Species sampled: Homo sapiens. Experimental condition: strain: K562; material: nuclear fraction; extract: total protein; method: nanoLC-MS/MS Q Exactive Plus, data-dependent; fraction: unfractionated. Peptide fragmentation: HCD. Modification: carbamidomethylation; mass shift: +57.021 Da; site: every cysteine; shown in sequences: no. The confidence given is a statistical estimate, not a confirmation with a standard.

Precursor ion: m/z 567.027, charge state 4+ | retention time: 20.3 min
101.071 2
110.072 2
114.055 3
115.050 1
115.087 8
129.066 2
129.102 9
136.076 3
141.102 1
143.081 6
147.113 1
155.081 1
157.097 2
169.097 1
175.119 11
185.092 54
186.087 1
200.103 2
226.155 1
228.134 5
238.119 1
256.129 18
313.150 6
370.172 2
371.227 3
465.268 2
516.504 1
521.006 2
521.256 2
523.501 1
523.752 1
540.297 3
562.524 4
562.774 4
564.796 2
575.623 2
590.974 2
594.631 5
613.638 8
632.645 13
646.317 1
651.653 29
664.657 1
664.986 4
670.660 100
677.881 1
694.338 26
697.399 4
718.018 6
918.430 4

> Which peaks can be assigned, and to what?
{"y1 +R": 175.119, "y7(2+)": 371.227, "y12(2+)": 564.796, "y17(3+)": 575.623, "y18(3+) +G": 594.631, "y19(3+) +G": 613.638, "y20(3+) +G": 632.645, "y21(3+) +G": 651.653, "y22(3+) +G": 670.660, "y23(3+) +A": 694.338, "y23(4+)": 521.006, "y24(3+) +A": 718.018, "b1 +(ac)-A": 114.055, "b2 +A": 185.092, "b3 +A": 256.129, "b4 +G": 313.150, "b5 +G": 370.172, "b3-H2O": 238.119, "a2": 157.097, "a3": 228.134, "prec-H2O(4+)": 562.524, "prec-NH3(4+)": 562.774, "int(AG-CO)": 101.071, "int(GG)": 115.050, "int(AA-CO)": 115.087, "int(AG)": 129.066, "int(AP-CO)": 141.102, "int(AA)": 143.081, "int(AP)": 169.097, "int(AGG)": 186.087, "int(AAG)": 200.103, "int(PK)": 226.155, "immonium Y": 136.076, "y23(4+) isotope": 521.256}

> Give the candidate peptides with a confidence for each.
(ac)-AAAGGGGGGGRYYGGGSEGGRAPKR, probability 0.99